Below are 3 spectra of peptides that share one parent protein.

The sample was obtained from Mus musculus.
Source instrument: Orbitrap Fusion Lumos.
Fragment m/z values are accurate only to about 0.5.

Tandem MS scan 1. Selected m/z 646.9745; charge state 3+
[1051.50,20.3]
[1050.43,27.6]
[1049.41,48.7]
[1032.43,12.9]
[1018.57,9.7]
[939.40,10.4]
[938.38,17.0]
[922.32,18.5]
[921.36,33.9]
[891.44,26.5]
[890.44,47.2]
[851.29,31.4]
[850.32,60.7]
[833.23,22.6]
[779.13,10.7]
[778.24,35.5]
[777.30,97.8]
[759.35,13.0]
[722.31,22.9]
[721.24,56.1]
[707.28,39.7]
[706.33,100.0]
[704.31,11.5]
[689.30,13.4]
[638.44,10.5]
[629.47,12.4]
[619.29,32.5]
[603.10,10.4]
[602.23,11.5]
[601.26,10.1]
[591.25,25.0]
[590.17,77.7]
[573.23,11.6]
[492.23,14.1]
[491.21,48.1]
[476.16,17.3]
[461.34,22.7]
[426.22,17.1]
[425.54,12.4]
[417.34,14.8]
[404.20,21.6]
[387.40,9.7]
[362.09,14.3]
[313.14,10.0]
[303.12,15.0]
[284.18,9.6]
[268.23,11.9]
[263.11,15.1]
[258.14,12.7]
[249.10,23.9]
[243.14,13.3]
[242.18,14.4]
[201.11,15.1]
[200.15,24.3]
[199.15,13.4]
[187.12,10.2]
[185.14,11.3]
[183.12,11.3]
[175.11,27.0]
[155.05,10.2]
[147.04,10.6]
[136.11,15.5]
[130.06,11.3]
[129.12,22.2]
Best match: [Gln->pyro-Glu]-QHLNNMEAQLASQSTQR, 0.99
Peak identities: 175.11 [y1]; 303.12 [y2]; 404.20 [y3]; 491.21 [y4]; 619.29 [y5]; 706.33 [y6]; 777.30 [y7]; 890.44 [y8]; 1018.57 [y9]; 249.10 [b2]; 362.09 [b3]; 476.16 [b4]; 590.17 [b5]; 721.24 [b6]; 850.32 [b7]; 921.36 [b8]; 461.34 [b8²⁺]; 1049.41 [b9]; 602.23 [y5-NH3]; 689.30 [y6-NH3]; 759.35 [y7-H2O or b14-H2O²⁺]; 492.23 [y4+i]; 591.25 [b5+i]; 707.28 [y6+i]; 722.31 [b6+i]; 778.24 [y7+i]; 851.29 [b7+i]; 891.44 [y8+i]; 922.32 [b8+i]; 1050.43 [b9+i]

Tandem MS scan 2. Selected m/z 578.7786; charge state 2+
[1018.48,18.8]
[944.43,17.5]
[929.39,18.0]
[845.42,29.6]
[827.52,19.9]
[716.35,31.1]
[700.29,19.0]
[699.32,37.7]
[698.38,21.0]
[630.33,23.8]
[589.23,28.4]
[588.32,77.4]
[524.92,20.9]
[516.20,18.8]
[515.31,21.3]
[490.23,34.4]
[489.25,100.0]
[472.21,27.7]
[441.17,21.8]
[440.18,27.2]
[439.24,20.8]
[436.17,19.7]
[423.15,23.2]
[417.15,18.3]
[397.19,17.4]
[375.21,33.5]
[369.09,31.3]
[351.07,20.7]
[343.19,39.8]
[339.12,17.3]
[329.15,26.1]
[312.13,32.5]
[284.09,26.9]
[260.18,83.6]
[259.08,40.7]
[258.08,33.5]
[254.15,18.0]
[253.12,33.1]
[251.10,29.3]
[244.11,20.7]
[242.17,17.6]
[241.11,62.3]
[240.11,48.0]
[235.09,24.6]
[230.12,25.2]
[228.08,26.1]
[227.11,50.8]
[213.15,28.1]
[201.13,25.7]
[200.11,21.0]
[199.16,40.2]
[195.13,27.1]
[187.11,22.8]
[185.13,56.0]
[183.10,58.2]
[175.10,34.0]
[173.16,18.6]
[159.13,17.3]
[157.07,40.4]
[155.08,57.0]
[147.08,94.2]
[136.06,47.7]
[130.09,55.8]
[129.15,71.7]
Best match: [Gln->pyro-Glu]-QAEEQVNDLK, 0.99
Peak identities: 147.08 [y1]; 260.18 [y2]; 375.21 [y3]; 489.25 [y4]; 588.32 [y5]; 716.35 [y6]; 845.42 [y7]; 183.10 [b2]; 312.13 [b3]; 441.17 [b4]; 129.15 [y1-H2O]; 472.21 [y4-NH3]; 698.38 [y6-H2O]; 423.15 [b4-H2O]; 155.08 [a2]; 284.09 [a3]; 490.23 [y4+i]; 589.23 [y5+i]

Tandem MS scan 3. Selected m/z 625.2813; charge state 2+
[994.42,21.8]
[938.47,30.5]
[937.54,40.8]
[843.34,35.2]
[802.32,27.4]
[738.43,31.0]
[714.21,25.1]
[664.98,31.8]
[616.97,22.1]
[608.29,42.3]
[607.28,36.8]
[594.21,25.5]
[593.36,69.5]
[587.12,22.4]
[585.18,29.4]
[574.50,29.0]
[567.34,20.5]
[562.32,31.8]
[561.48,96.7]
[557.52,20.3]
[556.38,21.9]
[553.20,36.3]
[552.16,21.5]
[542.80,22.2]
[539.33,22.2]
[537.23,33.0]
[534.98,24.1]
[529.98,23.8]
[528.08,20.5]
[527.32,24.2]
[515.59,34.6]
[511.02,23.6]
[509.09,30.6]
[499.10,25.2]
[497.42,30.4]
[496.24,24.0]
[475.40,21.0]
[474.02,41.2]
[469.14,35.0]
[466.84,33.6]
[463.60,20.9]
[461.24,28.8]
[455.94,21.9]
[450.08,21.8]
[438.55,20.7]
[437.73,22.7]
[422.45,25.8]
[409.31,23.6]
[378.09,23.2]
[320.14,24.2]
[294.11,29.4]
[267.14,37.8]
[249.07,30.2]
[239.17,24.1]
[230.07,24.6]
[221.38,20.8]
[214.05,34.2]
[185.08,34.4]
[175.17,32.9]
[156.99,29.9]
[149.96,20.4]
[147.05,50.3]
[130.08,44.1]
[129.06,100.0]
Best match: TM[Oxidation]AQHEELM[Oxidation]K, 0.99
Peak identities: 147.05 [y1]; 294.11 [y2]; 664.98 [y5]; 802.32 [y6]; 249.07 [b2]; 320.14 [b3]; 585.18 [b5]; 714.21 [b6]; 843.34 [b7]; 129.06 [y1-H2O]

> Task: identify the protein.
Nucleoprotein TPR (Tpr, F6ZDS4).